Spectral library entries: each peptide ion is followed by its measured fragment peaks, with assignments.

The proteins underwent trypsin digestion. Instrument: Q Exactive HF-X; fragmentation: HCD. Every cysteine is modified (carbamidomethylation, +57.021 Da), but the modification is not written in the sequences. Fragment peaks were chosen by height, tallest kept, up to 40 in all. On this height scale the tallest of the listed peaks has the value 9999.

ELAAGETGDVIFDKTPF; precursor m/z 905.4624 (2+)
120.083 376 = F immonium
129.104 900
175.122 372
197.131 491
215.142 2290 = a2+
225.126 437 = b2-H2O+
243.138 2076 = b2+
244.134 614 = int. DK
258.112 552 = int. AGE
263.143 9999 = y2+
268.169 569
296.165 1849 = b3-H2O+
314.176 1784 = b3+
329.149 570 = int. AAGE
345.182 408 = int. DKT
364.192 1110 = y3+
367.203 747 = b4-H2O+
385.215 573 = b4+
391.204 778 = int. FDK
424.225 578 = b5-H2O+
442.238 384 = b5+
492.258 1034
504.289 539 = int. IFDK
571.283 424 = b6+
605.339 595
607.315 505 = y5+
654.319 479 = b7-H2O+
672.328 451 = b7+
754.388 861 = y6+
867.473 447 = y7+
876.459 854
943.448 480 = b10+
977.507 873
1105.568 424
1163.576 771
1234.614 408
1239.641 421 = y11+
1425.711 622 = y13+
1529.779 403 = b15-H2O+
1547.780 803 = b15+
Confidence in the match: 99%

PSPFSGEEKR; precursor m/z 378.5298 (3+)
102.057 3610 = E immonium
110.073 2802
120.083 7768 = F immonium
129.104 7411
136.078 1300
143.120 9408
147.115 2023
157.099 4663 = a2+
171.115 3630
173.130 2121
175.121 5058 = y1+
185.095 2295 = b2+
207.630 2859 = y3-H2O++
217.137 2541
296.166 1506
303.218 4633 = y2+
318.950 1987
354.693 2531
373.538 9999
407.236 2289
410.206 2147
411.227 1943
419.213 1669
428.258 1614
432.262 4353 = y3+
443.748 2109
475.247 4143 = y8++
475.754 2240
493.287 1559
504.270 5556
510.279 1417
518.766 1487 = y9++
555.340 1312
561.306 3452 = y4+
570.344 1501
705.361 4211 = y6+
708.379 3740
819.409 1367
837.423 4506
852.433 2595 = y7+
Confidence in the match: 99%